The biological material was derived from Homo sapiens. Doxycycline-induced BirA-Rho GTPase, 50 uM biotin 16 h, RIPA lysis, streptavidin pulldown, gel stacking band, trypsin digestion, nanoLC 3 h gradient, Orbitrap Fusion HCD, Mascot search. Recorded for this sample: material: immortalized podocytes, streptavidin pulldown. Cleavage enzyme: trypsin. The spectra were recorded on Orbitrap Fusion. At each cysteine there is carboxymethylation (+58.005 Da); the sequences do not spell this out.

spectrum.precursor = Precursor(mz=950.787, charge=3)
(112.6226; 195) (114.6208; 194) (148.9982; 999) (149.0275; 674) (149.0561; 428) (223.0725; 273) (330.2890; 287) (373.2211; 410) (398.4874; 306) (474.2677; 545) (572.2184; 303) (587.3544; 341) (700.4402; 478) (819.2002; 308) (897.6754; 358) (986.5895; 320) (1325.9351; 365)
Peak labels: y3 (373.2211), y4 (474.2677), y5 (587.3544), y6 (700.4402)
Best match: SSLQYSSPAPDGCGDQTLGDLLLTPTR (weak)